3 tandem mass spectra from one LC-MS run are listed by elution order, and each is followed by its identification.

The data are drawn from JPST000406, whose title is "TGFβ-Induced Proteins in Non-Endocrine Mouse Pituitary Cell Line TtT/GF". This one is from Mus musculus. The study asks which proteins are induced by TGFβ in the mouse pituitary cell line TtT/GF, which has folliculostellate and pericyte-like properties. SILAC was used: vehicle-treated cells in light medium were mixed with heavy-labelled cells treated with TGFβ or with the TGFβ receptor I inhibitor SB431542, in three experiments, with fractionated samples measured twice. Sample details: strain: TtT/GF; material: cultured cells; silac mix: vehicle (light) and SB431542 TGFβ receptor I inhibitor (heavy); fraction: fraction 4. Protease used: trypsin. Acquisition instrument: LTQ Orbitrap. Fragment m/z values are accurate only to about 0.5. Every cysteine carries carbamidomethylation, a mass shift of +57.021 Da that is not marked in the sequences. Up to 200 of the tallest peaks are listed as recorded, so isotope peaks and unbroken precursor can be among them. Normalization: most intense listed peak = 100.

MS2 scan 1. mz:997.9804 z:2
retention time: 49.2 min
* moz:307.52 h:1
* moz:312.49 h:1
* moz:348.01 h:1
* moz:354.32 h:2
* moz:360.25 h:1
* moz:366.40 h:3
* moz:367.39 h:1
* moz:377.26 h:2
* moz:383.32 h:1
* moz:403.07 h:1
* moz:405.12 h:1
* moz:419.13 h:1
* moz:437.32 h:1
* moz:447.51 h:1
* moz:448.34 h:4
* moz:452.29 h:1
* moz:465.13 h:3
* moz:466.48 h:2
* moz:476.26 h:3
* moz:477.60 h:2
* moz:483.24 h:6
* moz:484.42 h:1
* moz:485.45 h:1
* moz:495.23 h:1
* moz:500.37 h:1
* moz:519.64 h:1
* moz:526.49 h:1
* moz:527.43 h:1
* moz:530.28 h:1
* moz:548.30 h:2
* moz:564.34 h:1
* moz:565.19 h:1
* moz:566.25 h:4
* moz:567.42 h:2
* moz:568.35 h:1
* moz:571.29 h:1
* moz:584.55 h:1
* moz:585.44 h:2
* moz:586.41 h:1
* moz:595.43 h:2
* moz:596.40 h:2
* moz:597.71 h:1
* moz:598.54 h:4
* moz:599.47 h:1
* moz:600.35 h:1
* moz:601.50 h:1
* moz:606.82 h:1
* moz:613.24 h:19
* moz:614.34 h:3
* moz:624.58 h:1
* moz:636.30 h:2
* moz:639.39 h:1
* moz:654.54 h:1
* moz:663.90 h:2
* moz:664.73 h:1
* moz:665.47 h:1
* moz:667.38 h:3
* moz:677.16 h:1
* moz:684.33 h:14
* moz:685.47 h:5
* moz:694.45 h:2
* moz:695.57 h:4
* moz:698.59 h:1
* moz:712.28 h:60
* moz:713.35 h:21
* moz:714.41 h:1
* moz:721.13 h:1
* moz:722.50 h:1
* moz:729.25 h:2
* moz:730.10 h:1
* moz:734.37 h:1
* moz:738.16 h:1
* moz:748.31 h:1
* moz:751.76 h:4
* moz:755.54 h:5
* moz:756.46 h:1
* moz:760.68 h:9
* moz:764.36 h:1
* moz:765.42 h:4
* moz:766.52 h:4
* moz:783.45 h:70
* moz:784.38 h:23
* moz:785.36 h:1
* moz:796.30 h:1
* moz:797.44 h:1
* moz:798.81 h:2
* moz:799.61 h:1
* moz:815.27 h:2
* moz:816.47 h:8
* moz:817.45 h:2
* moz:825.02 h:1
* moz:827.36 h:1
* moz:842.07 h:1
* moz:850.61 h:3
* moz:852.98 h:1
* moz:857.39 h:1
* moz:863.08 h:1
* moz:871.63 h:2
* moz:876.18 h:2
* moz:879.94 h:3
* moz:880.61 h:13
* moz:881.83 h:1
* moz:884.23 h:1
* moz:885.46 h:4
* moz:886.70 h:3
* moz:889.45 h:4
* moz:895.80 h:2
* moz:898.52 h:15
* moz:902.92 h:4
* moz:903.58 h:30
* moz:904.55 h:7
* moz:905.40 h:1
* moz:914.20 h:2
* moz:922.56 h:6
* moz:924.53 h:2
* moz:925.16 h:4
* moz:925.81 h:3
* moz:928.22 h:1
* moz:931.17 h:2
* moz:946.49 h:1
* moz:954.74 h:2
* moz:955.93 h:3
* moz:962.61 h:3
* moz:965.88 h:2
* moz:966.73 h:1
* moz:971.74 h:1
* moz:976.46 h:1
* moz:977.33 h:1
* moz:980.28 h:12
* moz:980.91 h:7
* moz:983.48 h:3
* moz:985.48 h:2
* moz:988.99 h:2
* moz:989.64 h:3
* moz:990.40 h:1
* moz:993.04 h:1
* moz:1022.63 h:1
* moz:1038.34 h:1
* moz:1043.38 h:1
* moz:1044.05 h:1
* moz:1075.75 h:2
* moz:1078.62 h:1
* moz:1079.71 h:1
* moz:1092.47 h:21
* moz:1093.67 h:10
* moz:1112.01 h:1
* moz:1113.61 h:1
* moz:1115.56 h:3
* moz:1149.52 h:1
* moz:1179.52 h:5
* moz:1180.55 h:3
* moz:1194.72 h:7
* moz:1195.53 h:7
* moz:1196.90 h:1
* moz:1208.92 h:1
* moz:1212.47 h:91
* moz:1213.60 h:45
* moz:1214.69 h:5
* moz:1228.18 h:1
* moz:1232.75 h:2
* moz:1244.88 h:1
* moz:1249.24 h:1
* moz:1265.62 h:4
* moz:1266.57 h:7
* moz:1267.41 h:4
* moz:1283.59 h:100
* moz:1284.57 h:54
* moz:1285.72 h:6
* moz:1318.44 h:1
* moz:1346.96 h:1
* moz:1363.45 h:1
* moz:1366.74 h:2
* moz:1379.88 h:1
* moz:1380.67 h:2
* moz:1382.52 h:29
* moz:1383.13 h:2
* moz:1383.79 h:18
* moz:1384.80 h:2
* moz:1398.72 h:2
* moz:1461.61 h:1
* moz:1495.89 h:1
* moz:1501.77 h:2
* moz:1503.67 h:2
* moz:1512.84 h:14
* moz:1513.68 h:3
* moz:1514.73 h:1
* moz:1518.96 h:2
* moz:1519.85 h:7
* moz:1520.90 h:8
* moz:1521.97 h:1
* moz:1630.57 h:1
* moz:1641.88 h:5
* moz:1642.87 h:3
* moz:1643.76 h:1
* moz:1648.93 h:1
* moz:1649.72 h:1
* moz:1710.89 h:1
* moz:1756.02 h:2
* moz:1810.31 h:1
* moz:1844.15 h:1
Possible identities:
#1 FAQEHVAPLVSSMDENSK[+6.0201] (very strong)
Matched peaks: 354.32: y3; 448.34: a4; 476.26: b4; 483.24: y4; 484.42: y4+i; 585.44: a5; 595.43: b5-H2O; 613.24: b5; 614.34: b5+i; 684.33: a6; 712.28: b6; 713.35: b6+i; 729.25: y6; 730.10: y6+i; 755.54: a7; 760.68: y14^2; 765.42: b7-H2O; 783.45: b7; 784.38: b7+i; 816.47: y7; 817.45: y7+i; 880.61: b8; 885.46: y8-H2O; 903.58: y8; 904.55: y8+i; 924.53: y17^2; 988.99: p-H2O^2; 1092.47: b10; 1093.67: b10+i; 1115.56: y10; 1179.52: b11; 1180.55: b11+i; 1194.72: y11-H2O; 1212.47: y11; 1213.60: y11+i; 1265.62: y12-H2O; 1283.59: y12; 1284.57: y12+i; 1380.67: b13-NH3; 1382.52: y13; 1512.84: b14; 1513.68: b14+i; 1519.85: y14; 1520.90: y14+i; 1641.88: b15; 1642.87: b15+i; 1756.02: b16

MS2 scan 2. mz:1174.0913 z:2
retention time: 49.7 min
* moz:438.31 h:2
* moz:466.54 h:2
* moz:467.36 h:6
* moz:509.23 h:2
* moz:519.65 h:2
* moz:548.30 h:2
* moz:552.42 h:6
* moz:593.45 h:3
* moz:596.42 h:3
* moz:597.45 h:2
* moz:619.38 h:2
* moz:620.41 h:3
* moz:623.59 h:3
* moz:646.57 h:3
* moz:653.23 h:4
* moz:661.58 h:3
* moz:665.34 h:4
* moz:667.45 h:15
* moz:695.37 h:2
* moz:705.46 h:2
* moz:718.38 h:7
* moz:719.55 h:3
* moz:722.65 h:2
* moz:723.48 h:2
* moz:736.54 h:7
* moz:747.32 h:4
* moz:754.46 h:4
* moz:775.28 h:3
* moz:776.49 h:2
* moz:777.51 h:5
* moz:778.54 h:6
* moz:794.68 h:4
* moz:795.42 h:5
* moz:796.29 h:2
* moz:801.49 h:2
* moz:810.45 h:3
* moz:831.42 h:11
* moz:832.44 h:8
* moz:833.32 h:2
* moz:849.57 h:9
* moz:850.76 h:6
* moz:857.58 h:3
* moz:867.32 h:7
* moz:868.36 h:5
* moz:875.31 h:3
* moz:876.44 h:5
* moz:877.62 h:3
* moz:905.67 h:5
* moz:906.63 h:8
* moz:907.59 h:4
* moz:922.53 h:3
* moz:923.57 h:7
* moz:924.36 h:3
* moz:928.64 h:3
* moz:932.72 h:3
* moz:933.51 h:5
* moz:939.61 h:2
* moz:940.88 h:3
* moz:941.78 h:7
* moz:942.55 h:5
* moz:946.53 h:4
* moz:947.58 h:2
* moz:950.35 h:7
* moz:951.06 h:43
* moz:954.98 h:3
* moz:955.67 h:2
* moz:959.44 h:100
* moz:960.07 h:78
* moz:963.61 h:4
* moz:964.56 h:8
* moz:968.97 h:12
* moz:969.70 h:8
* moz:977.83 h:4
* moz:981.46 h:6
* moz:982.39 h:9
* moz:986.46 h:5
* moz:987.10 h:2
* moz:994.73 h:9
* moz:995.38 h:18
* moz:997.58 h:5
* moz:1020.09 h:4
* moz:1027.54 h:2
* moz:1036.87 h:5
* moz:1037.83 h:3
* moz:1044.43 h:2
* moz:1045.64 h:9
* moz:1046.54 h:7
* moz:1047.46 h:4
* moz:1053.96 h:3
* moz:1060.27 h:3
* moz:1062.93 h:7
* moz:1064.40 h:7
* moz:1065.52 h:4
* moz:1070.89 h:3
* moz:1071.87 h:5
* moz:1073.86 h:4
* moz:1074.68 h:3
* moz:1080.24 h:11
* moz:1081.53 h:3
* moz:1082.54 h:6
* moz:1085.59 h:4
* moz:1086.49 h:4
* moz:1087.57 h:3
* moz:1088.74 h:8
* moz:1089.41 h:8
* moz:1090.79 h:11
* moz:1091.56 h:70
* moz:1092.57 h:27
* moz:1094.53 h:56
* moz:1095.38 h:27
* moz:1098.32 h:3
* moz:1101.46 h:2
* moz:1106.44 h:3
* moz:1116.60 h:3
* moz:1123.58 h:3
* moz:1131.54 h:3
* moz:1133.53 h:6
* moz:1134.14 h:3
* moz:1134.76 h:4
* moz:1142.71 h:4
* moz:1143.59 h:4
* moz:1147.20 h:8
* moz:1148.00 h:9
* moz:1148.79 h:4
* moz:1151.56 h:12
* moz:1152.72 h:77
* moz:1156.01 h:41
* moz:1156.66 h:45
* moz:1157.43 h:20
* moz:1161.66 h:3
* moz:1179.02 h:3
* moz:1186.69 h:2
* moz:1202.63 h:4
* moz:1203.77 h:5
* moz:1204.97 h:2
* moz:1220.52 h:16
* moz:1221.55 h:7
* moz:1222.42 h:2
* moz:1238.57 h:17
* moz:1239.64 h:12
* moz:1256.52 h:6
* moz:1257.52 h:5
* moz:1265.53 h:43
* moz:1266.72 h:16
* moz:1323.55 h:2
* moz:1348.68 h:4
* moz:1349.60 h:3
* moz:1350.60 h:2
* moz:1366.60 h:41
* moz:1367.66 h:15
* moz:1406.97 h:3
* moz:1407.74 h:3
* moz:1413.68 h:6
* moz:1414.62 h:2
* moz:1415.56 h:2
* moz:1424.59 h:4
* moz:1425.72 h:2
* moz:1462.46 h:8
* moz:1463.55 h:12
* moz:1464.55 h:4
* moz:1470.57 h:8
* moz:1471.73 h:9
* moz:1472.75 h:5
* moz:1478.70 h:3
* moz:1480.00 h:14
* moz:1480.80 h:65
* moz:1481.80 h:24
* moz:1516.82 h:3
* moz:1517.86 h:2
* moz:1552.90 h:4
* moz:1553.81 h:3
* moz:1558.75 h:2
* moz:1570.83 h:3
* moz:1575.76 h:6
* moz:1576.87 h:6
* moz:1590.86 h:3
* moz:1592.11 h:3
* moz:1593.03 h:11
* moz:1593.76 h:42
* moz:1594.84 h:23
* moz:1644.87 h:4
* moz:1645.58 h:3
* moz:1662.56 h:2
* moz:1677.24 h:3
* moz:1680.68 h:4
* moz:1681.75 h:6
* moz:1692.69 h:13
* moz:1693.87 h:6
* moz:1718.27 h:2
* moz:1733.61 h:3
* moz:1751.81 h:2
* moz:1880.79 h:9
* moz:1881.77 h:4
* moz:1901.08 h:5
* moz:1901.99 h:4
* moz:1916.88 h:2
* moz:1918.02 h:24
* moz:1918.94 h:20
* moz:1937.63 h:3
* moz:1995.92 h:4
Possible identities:
#1 LGSTAPQVLNTSSPAQQAENEAK[+6.0201] (very strong)
Matched peaks: 467.36: y4; 509.23: b6-H2O; 596.42: y5; 667.45: y6; 754.46: b8; 795.42: y7; 796.29: y7+i; 849.57: b9-H2O; 850.76: b9-H2O+i; 923.57: y8; 959.44: y18^2; 963.61: b10-H2O; 964.56: b10-NH3; 981.46: b10; 994.73: y9; 995.38: y19^2; 1045.64: y20^2; 1080.24: y21-H2O^2; 1082.54: b11; 1089.41: y21^2; 1091.56: y10; 1092.57: y10+i; 1151.56: b12-H2O; 1238.57: b13-H2O; 1265.53: y12; 1266.72: y12+i; 1348.68: y13-H2O; 1366.60: y13; 1367.66: y13+i; 1463.55: y14-NH3; 1464.55: y14-NH3+i; 1480.80: y14; 1481.80: y14+i; 1552.90: b16; 1553.81: b16+i; 1575.76: y15-H2O; 1576.87: y15-H2O+i; 1593.76: y15; 1594.84: y15+i; 1692.69: y16; 1693.87: y16+i; 1751.81: b18; 1880.79: b19; 1881.77: b19+i; 1918.02: y18; 1918.94: y18+i

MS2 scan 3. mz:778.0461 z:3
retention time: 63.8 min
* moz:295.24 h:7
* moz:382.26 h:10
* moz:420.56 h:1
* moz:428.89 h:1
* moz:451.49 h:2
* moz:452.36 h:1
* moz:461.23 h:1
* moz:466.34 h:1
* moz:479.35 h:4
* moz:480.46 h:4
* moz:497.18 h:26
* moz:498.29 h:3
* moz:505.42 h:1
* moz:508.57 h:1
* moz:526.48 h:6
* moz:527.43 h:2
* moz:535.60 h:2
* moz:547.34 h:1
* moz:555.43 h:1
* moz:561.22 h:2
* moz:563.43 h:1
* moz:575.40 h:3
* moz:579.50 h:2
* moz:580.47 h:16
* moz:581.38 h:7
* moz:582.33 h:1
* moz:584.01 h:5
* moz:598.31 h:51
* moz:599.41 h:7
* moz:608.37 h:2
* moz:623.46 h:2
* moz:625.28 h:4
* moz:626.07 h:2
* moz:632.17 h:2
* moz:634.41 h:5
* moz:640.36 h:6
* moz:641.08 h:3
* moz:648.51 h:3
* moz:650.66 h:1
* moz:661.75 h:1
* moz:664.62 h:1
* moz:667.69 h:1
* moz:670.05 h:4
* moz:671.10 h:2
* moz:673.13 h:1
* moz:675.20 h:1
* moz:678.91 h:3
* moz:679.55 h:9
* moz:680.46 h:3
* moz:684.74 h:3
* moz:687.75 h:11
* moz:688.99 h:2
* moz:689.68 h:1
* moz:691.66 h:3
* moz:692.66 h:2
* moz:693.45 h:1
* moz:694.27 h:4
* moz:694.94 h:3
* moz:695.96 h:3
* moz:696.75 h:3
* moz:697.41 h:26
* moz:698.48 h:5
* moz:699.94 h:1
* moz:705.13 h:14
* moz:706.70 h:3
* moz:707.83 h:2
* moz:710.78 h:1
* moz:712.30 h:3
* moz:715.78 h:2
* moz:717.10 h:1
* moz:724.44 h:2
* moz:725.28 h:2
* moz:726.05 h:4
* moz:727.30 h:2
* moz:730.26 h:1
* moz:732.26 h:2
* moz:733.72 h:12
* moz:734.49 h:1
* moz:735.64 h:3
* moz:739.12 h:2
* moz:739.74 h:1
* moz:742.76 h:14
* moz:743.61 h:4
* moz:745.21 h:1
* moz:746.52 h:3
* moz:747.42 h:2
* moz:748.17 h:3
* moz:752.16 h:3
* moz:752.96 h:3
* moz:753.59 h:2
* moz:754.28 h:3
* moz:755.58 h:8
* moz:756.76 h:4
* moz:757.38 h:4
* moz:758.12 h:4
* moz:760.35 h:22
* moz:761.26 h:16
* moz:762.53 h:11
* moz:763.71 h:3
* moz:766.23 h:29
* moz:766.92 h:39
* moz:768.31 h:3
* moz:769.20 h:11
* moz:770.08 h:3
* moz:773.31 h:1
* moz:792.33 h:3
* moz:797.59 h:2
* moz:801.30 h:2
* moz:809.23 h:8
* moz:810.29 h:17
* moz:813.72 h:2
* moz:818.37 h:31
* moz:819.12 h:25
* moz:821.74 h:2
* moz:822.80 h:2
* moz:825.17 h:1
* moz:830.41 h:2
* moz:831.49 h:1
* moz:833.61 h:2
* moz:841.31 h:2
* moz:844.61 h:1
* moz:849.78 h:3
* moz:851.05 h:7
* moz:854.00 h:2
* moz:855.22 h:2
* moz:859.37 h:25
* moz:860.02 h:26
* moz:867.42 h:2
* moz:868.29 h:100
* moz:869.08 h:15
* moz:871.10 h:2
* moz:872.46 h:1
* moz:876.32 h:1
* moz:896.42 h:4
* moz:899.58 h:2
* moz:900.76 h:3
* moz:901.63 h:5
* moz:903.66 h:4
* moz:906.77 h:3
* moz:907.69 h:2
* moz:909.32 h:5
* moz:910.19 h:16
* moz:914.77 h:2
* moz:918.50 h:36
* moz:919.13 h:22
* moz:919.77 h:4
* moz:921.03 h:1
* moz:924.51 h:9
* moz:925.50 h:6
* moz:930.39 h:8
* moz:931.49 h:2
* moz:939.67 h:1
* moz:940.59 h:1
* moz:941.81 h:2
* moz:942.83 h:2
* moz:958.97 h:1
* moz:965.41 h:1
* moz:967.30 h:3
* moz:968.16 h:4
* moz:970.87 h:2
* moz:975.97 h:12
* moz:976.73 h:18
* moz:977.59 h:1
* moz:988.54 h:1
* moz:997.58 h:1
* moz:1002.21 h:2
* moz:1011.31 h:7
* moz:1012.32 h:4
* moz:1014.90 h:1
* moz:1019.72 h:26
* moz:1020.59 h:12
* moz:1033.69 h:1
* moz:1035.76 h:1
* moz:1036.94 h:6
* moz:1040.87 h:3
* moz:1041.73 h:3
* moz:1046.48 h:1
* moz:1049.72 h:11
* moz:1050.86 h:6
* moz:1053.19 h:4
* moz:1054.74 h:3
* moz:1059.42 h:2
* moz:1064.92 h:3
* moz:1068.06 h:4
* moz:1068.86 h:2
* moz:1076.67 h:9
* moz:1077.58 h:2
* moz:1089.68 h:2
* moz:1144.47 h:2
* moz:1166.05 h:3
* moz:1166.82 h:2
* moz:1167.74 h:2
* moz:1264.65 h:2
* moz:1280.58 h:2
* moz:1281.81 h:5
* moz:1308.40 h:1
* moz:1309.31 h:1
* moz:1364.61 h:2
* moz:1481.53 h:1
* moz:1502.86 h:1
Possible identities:
#1 HPSAVTACNLDLENLVTDSNR[+6.0201] (very strong)
Matched peaks: 295.24: y2; 382.26: y3; 497.18: y4; 498.29: y4+i; 598.31: y5; 599.41: y5+i; 697.41: y6; 698.48: y6+i; 705.13: b13^2; 810.29: y7; 818.37: b15^2; 859.37: b16-NH3^2 or b16-H2O^2; 868.29: b16^2; 918.50: b17^2; 924.51: y8; 925.50: y8+i; 975.97: b18^2; 1019.72: b19^2; 1049.72: y19^2; 1076.67: b20^2